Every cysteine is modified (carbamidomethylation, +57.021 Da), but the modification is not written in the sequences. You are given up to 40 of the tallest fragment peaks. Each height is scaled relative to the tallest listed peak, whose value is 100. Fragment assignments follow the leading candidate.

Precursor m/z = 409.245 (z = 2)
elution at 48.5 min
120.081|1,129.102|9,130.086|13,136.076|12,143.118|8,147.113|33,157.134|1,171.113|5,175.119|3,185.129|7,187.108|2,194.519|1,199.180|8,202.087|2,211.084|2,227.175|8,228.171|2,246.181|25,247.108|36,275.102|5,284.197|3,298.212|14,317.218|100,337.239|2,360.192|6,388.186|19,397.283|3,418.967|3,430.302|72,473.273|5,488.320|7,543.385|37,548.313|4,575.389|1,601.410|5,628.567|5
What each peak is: 147.113 [y1]; 246.181 [y2]; 317.218 [y3]; 430.302 [y4]; 543.385 [y5]; 275.102 [b2]; 388.186 [b3]; 129.102 [y1-H2O]; 130.086 [y1-NH3]; 228.171 [y2-H2O]; 247.108 [a2]; 360.192 [a3]; 143.118 [internal AV-CO]; 157.134 [internal IA-CO]; 171.113 [internal AV]; 185.129 [internal IA]; 199.180 [internal LI-CO]; 227.175 [internal LI]; 284.197 [internal IAV]; 298.212 [internal LIA]; 397.283 [internal LIAV]; 136.076 [imm(Y)]
Candidates:
1) [Gln->pyro-Glu]-QYLIAVK [99%]
Chemical formula: C40H64N8O10
Taxon: Chlamydomonas reinhardtii
Order not shown by the fragments: Q1-Y2

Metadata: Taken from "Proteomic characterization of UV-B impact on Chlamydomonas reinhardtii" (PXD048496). In terms of species, the sample is from Chlamydomonas reinhardtii. The sample: material: cells, membrane-enriched pellet; treatment: UV-B; time: 16 h; medium: High Salt Medium. Digestion protease: trypsin. MS/MS acquired on Q Exactive HF.